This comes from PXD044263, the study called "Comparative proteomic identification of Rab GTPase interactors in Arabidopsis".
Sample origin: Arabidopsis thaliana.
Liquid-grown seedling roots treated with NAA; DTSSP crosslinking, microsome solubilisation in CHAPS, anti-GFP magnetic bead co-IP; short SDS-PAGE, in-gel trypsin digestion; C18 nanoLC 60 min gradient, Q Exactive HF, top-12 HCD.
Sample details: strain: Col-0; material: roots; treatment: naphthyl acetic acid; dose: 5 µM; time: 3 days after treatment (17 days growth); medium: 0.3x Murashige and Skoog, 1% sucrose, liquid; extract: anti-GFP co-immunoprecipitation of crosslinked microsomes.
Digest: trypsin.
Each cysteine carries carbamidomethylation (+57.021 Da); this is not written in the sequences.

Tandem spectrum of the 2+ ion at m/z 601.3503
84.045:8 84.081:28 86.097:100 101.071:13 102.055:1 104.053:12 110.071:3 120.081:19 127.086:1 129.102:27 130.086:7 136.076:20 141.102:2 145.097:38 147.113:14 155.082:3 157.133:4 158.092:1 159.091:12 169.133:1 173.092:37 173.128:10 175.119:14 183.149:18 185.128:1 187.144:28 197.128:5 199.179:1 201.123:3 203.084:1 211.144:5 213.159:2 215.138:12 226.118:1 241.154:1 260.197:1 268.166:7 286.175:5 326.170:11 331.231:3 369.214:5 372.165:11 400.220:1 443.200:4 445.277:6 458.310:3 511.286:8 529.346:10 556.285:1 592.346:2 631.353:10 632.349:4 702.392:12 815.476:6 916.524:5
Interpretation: TALTLAWNALK 99%
Precursor mass error: -0.5 ppm | Matched intensity: 69% | Bonds covered: 9 of 10 | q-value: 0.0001 | Source protein: COBRA-like protein 9 (COBL9, Q9FJ13) | Species: Arabidopsis thaliana | Residues the ladder does not order: T1-A2
What each peak is:
imm(K-NH3) 84.081
imm(L/I) 86.097
y1-H2O 129.102
y1-NH3 130.086
a2 145.097
y1 147.113
b2-H2O 155.082
AL-CO internal 157.133
imm(W) 159.091
b2 173.092
AL internal 185.128
LT-CO internal 187.144
LT-H2O internal 197.128
LT internal 215.138
y2 260.197
b3-H2O 268.166
b3 286.175
y3 331.231
b4-H2O 369.214
AWN internal 372.165
AWNA internal 443.200
y4 445.277
precursor-H2O++ 592.346
y5 631.353
y6 702.392
y7 815.476
y8 916.524